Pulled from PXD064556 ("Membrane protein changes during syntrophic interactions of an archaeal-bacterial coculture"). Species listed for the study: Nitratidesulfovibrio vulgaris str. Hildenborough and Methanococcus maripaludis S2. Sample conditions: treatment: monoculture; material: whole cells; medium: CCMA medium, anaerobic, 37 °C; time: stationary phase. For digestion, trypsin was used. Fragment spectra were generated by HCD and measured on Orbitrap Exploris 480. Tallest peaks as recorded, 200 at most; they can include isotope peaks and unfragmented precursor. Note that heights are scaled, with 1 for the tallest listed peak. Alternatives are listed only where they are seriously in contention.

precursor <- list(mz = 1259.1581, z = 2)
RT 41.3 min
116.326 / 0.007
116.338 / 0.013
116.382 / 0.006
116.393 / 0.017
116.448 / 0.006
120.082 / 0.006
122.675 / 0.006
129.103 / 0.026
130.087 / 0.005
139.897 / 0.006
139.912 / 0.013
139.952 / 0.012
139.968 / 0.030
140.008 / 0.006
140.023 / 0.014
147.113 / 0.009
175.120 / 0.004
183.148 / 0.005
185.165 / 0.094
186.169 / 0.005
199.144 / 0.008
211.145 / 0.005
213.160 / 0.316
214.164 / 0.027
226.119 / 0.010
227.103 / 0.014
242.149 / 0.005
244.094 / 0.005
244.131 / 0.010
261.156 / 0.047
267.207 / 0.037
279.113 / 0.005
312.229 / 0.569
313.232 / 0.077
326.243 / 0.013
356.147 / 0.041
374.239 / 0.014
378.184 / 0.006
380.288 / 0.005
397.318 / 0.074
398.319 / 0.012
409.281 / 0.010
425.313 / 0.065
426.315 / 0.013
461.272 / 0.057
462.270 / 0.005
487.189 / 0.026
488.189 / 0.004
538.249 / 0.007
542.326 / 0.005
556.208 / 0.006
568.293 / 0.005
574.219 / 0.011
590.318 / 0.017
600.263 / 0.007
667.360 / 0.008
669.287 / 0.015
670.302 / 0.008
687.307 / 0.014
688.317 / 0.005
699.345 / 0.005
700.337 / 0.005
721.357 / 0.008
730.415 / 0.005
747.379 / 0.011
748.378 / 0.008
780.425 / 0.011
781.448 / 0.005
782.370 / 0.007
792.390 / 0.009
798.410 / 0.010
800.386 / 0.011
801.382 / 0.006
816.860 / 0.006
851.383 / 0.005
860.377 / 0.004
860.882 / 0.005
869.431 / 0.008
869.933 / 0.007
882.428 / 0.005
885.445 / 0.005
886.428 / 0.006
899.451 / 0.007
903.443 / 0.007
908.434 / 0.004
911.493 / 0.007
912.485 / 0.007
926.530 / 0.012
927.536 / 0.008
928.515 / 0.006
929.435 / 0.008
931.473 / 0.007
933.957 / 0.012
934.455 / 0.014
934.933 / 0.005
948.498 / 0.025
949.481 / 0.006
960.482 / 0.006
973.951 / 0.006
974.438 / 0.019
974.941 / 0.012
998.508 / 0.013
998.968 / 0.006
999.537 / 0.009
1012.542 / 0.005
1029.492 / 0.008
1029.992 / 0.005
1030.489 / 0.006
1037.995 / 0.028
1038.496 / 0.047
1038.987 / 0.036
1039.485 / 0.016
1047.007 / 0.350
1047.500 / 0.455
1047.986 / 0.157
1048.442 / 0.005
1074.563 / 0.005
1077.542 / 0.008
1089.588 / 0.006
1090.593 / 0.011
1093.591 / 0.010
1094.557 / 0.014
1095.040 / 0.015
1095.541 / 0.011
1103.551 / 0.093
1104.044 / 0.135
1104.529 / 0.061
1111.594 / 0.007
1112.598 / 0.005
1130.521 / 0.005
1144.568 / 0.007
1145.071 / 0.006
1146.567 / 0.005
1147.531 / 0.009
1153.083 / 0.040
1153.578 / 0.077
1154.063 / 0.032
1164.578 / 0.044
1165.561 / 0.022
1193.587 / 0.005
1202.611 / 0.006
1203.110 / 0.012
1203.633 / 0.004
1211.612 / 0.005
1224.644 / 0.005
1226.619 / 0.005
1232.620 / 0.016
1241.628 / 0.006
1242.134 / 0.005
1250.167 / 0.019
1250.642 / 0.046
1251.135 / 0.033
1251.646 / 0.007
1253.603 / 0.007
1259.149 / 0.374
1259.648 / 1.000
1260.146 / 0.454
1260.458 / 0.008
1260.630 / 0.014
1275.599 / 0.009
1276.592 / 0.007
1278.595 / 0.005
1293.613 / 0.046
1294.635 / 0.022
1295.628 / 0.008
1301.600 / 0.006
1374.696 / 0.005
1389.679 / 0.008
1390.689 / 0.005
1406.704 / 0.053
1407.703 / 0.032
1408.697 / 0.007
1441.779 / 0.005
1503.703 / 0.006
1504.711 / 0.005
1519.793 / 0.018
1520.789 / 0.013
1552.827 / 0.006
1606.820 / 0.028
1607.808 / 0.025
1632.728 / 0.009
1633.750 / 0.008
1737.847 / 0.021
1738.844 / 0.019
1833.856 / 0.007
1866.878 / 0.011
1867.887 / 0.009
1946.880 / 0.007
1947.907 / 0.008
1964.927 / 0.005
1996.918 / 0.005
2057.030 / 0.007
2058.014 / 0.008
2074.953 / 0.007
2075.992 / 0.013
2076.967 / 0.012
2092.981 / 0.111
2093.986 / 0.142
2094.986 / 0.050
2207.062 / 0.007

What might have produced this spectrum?
- LVVIPEEMSILESERAMESLNK (99%)

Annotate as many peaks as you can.
129.103 = y1-H2O, 130.087 = y1-NH3, 147.113 = y1, 183.148 = IP-CO internal, 185.165 = a2, 186.169 = a2 iso1, 199.144 = VV internal, 211.145 = IP internal, 213.160 = b2, 214.164 = b2 iso1, 227.103 = PE internal, 244.131 = y2-NH3, 261.156 = y2, 312.229 = b3, 313.232 = b3 iso1, 356.147 = PEE internal, 374.239 = y3, 397.318 = a4, 398.319 = a4 iso1, 409.281 = VVIP internal, 425.313 = b4, 426.315 = b4 iso1, 461.272 = y4, 487.189 = PEEM internal, 488.189 = PEEM internal iso1, 574.219 = PEEMS internal, 590.318 = y5, 687.307 = PEEMSI internal, 721.357 = y6, 792.390 = y7, 869.431 = y15 2+, 869.933 = y15 2+ iso1, 911.493 = b8, 931.473 = y8-NH3, 933.957 = y16 2+, 934.455 = y16 2+ iso1, 948.498 = y8, 998.508 = b9, 1037.995 = y18-H2O 2+, 1038.496 = y18-NH3 2+, 1047.007 = y18 2+, 1047.500 = y18 2+ iso1, 1077.542 = y9, 1093.591 = b10-H2O, 1094.557 = y19-H2O 2+, 1095.040 = y19-NH3 2+, 1095.541 = y19-NH3 2+ iso1, 1103.551 = y19 2+, 1104.044 = y19 2+ iso1, 1111.594 = b10, 1112.598 = b10 iso1, 1144.568 = y20-NH3 2+, 1145.071 = y20-NH3 2+ iso1, 1146.567 = y10-H2O, 1147.531 = y10-NH3, 1153.083 = y20 2+, 1153.578 = y20 2+ iso1, 1164.578 = y10, 1193.587 = y21-H2O 2+, 1202.611 = y21 2+, 1203.110 = y21 2+ iso1, 1250.167 = prec-H2O 2+, 1250.642 = prec-NH3 2+, 1251.135 = prec-NH3 2+ iso1, 1251.646 = prec-NH3 2+ iso2, 1259.149 = prec 2+, 1259.648 = prec 2+ iso1, 1260.146 = prec 2+ iso2, 1275.599 = y11-H2O, 1276.592 = y11-H2O iso1, 1293.613 = y11, 1389.679 = y12-NH3, 1390.689 = y12-NH3 iso1, 1406.704 = y12, 1407.703 = y12 iso1, 1408.697 = y12 iso2, 1519.793 = y13, 1520.789 = y13 iso1, 1606.820 = y14, 1737.847 = y15, 1738.844 = y15 iso1, 1866.878 = y16, 1867.887 = y16 iso1, 2057.030 = b18, 2074.953 = y18-H2O, 2075.992 = y18-NH3, 2092.981 = y18, 2093.986 = y18 iso1, 2094.986 = y18 iso2

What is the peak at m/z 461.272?
m/z: 461.272 | Ion: y4 | Description: the last 4 residues (SLNK), charge 1+

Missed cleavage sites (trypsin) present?
The number of missed sites is 1: after R15.

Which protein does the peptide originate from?
Putative arsenical pump-driving ATPase (arsA, Q6M0V5, Methanococcus maripaludis), residues 240 to 261.